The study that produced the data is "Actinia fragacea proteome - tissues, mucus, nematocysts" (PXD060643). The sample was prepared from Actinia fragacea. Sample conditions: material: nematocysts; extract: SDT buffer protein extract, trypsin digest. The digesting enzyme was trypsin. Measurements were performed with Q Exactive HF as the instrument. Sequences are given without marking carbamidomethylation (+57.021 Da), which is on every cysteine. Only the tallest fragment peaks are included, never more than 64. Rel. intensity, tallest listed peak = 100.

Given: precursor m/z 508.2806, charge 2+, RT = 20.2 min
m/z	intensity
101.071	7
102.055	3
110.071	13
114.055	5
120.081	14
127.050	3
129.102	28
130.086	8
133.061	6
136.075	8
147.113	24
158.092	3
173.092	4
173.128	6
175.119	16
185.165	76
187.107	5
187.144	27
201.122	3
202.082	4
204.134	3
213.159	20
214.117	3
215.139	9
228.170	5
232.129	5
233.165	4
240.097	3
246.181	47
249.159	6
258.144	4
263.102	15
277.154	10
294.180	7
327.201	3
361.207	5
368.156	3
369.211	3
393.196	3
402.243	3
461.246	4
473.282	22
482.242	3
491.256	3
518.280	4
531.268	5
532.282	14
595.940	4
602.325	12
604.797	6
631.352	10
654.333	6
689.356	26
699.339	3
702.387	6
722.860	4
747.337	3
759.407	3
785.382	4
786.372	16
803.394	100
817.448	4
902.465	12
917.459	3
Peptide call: LVNSEANLR
Estimated probability: 99%
Not ruled out: none
Modifications: none; Molecular formula: C42H74N14O15; Share of listed intensity explained: 47%; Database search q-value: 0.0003; Protein match: Pleckstrin homology domain-containing family F member 2-like (LOC116304452, A0A6P8ISZ8); Location: 5-13; Order not shown by the fragments: N7-L8
Fragment matches: 102.055 = immonium E | 158.092 = y1-NH3 | 175.119 = y1 | 185.165 = a2 | 202.082 = internal-NS | 213.159 = b2 | 214.117 = internal-VN | 327.201 = b3 | 393.196 = y7-H2O++ | 402.243 = y3 | 473.282 = y4 | 602.325 = y5 | 689.356 = y6 | 785.382 = y7-H2O | 786.372 = y7-NH3 | 803.394 = y7 | 902.465 = y8